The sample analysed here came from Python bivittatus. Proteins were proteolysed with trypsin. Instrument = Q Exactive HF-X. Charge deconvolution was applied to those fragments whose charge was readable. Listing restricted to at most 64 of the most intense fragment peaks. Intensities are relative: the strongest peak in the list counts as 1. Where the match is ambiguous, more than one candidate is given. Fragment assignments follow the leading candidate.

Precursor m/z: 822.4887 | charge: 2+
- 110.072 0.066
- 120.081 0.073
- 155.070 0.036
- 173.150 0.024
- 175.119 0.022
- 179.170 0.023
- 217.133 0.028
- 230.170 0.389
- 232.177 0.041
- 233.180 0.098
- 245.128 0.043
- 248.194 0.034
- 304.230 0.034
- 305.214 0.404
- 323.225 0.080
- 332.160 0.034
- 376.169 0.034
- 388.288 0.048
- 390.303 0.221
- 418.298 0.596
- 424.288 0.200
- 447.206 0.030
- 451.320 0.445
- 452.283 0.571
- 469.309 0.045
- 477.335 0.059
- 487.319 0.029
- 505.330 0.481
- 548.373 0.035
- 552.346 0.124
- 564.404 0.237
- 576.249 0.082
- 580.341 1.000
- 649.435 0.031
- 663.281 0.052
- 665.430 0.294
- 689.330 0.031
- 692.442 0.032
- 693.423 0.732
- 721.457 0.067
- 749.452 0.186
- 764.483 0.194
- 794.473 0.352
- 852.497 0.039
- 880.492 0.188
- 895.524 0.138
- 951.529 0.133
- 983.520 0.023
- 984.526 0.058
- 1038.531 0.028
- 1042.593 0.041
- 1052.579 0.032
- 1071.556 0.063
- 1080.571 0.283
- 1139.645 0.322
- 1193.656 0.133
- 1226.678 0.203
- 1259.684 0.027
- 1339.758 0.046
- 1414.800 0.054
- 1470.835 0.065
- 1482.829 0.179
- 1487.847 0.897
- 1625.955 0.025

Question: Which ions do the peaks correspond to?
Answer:
451.32,y1+ +K(tmtpro)
564.40,y2+ +I
764.48,y4+ +AE
895.52,y5+ +M
1042.59,y6+ +F
1139.65,y7+ +P
1226.68,y8+ +S
418.30,b1+ +(tmtpro)-L
505.33,b2+ +S
749.45,b4+ +PF
880.49,b5+ +M
951.53,b6+ +A
1080.57,b7+ +E
1193.66,b8+ +I
487.32,b2-H2O+
390.30,a1+
477.34,a2+
721.46,a4+
852.50,a5+
1052.58,a7+
332.16,int SPF
376.17,int PFM
447.21,int PFMA
576.25,int PFMAE
689.33,int PFMAEI
120.08,imm F
305.21,whole tag

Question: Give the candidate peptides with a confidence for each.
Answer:
  (tmtpro)-LSPFMAEIK(tmtpro) | 99%